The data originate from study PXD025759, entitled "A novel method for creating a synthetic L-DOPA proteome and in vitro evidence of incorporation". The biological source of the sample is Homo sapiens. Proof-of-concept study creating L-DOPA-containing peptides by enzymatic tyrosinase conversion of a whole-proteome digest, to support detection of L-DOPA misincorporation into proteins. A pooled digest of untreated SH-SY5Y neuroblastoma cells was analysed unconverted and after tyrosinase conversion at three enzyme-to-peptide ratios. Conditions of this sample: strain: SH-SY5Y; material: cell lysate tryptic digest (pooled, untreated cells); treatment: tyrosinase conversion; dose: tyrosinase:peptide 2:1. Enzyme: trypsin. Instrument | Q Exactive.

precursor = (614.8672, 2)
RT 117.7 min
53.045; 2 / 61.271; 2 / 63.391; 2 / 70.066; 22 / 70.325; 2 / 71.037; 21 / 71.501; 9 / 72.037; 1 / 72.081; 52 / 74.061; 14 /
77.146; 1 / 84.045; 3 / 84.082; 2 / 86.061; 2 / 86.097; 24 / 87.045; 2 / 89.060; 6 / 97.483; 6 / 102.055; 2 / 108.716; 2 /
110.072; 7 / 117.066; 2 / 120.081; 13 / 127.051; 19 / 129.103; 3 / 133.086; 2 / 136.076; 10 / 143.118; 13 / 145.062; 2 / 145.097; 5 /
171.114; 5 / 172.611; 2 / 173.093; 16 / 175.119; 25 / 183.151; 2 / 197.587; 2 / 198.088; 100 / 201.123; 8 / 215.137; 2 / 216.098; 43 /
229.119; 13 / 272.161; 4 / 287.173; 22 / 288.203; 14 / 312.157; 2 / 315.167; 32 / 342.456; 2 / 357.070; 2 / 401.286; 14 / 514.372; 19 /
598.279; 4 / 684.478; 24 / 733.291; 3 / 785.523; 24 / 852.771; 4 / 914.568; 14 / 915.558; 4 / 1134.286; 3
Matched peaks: y(1) 175.119, y(2) 288.203, y(3) 401.286, y(4) 514.372, y(6) 684.478, y(7) 785.523, y(8) 914.568, b(1) 145.062, b(2) 216.098, b(3) 315.167, b(2)-H2O 198.088, b(6)-H2O 598.279, a(1) 117.066, a(3) 287.173, internal-AV-CO 143.118, internal-TA-CO 145.097, internal-AV 171.114, internal-TA 173.093, internal-VE-CO 201.123, internal-VE 229.119, internal-TAV 272.161, Imm-V 72.081, Imm-T 74.061, Imm-E-H2O 84.045, Imm-L/I 86.097, Imm-E 102.055
Rank 1: (+43.01)-TAVETAVLLLR
Assignment confidence: good, 90%
Could also be: none
Molecular formula: C54H97N15O17 | Theoretical neutral mass: 1227.7187 Da | Precursor error: +0.9 ppm | Matched intensity: 75% | Cleavages seen: 9 of 10 | Species: Homo sapiens | Measured neutral mass: 1227.720 Da | Residues the ladder does not order: A6-V7